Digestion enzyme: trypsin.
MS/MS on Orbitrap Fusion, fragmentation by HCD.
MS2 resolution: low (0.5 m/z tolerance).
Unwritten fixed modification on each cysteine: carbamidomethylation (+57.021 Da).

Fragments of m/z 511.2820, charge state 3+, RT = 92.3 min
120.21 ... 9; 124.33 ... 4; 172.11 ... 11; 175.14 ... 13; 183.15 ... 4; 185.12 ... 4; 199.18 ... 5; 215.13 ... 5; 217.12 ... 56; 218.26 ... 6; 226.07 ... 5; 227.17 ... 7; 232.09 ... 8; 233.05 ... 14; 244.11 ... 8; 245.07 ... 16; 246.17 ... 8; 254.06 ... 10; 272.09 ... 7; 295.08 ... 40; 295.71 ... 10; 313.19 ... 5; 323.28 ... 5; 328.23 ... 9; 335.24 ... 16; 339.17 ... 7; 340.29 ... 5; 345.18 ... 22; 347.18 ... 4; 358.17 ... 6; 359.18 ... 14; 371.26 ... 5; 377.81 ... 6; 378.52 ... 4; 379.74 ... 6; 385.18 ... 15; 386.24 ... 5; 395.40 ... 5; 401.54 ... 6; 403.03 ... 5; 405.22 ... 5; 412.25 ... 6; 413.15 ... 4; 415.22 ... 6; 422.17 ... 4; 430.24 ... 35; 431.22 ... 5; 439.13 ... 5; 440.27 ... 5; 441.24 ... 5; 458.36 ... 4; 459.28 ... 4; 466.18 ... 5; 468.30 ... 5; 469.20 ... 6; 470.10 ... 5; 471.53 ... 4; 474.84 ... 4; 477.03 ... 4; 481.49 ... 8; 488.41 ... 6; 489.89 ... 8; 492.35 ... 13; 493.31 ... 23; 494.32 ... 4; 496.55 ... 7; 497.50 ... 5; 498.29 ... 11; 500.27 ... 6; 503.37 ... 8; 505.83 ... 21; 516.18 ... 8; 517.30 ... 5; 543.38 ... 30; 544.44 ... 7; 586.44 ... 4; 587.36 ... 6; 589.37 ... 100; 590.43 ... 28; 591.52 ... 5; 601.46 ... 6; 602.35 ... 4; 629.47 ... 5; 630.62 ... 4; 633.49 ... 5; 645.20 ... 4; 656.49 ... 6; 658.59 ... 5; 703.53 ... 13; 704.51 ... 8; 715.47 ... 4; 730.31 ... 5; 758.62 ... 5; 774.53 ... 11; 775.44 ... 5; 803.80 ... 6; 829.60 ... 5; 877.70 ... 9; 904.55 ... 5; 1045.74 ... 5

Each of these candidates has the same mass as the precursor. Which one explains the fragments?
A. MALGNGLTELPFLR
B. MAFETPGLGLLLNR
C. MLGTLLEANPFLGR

C (MLGTLLEANPFLGR). b and y ions with a match: 9 for A, 4 for B and 15 for C.

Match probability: 99%
Peaks accounted for: 120.21 = F immonium, 175.14 = y1, 217.12 = a2, 232.09 = y2, 245.07 = b2, 295.08 = y5²⁺, 328.23 = y3-NH3, 345.18 = y3, 385.18 = b4-H2O, 386.24 = b4-H2O M+1, 492.35 = y4, 498.29 = b5-H2O, 516.18 = b5, 589.37 = y5, 590.43 = y5 M+1, 629.47 = b6, 703.53 = y6, 774.53 = y7, 775.44 = y7 M+1, 829.60 = b8